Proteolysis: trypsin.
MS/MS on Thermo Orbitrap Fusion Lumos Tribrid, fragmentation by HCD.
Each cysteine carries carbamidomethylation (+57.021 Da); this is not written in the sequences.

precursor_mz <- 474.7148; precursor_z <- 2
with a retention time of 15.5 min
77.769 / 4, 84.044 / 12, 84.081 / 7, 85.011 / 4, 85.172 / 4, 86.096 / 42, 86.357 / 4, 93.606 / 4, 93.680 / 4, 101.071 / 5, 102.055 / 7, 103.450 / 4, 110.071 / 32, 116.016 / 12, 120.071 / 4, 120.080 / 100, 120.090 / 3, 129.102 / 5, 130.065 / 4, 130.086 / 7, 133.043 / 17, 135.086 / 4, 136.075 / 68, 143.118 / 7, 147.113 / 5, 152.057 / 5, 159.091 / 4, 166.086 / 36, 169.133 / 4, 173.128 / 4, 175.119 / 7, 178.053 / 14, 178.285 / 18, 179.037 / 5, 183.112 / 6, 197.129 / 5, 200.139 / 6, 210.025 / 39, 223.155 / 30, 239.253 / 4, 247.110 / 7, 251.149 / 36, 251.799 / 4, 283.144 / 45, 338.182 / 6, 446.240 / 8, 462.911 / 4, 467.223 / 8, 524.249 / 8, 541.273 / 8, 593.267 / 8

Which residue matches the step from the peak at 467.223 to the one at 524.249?
Measured gap 57.026 versus residue mass 57.021: a match to glycine (G).

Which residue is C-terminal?
Phenylalanine [F].

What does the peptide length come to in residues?
8 residues in total.

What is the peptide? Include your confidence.
HISEGCVF - 95%

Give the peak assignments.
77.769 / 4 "?", 84.044 / 12 "imm E-H2O", 84.081 / 7 "?", 85.011 / 4 "?", 85.172 / 4 "?", 86.096 / 42 "imm L/I", 86.357 / 4 "?", 93.606 / 4 "?", 93.680 / 4 "?", 101.071 / 5 "?", 102.055 / 7 "imm E", 103.450 / 4 "?", 110.071 / 32 "imm H", 116.016 / 12 "?", 120.071 / 4 "?", 120.080 / 100 "imm F", 120.090 / 3 "?", 129.102 / 5 "?", 130.065 / 4 "?", 130.086 / 7 "?", 133.043 / 17 "imm C(cam)", 135.086 / 4 "?", 136.075 / 68 "?", 143.118 / 7 "?", 147.113 / 5 "?", 152.057 / 5 "?", 159.091 / 4 "?", 166.086 / 36 "y1", 169.133 / 4 "?", 173.128 / 4 "?", 175.119 / 7 "?", 178.053 / 14 "?", 178.285 / 18 "?", 179.037 / 5 "?", 183.112 / 6 "?", 197.129 / 5 "?", 200.139 / 6 "?", 210.025 / 39 "?", 223.155 / 30 "a2", 239.253 / 4 "?", 247.110 / 7 "?", 251.149 / 36 "b2", 251.799 / 4 "?", 283.144 / 45 "?", 338.182 / 6 "b3", 446.240 / 8 "?", 462.911 / 4 "?", 467.223 / 8 "b4", 524.249 / 8 "b5", 541.273 / 8 "?", 593.267 / 8 "?"

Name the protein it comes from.
Thioredoxin domain-containing protein 17 (TXNDC17, Q9BRA2), residues 59 to 66.